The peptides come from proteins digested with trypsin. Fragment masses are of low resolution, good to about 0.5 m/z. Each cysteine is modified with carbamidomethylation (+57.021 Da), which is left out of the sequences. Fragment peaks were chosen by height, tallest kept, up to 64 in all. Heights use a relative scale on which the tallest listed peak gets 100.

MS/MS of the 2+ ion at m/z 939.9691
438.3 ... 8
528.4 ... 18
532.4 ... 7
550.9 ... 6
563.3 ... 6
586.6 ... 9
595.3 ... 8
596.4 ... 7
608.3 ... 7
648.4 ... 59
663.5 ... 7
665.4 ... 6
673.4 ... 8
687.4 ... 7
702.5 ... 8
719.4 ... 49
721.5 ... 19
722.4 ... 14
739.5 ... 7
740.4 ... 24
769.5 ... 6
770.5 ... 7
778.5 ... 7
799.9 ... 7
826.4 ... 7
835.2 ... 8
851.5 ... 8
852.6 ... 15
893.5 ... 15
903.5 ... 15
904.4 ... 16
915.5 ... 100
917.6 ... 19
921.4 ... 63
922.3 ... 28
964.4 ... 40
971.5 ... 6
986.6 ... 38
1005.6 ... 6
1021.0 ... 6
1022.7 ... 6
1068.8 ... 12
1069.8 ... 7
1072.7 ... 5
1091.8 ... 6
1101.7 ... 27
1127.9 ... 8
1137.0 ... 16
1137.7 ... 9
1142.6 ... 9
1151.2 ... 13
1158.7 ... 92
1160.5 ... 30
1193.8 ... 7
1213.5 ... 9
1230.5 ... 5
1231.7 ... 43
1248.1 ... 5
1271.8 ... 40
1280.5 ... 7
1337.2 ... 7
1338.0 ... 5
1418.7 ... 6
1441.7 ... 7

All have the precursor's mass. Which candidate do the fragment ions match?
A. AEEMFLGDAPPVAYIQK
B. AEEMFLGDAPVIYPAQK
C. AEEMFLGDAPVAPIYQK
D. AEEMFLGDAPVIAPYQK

Option C. Match counts for b and y ions: 13 for A, 15 for B, 19 for C and 17 for D.

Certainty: 99%
Marked peaks: 915.5 y8, 1158.7 y11, 648.4 y5, 719.4 y6, 1231.7 b12, 964.4 b9, 1271.8 y12, 986.6 y9, 1160.5 b11, 1101.7 y10, 721.5 b6, 904.4 y16++, 893.5 b8, 1142.6 b11-H2O, 1213.5 b12-H2O, 438.3 y3, 702.5 y6-NH3, 608.3 b5, 1441.7 b14, 778.5 b7, 1418.7 y13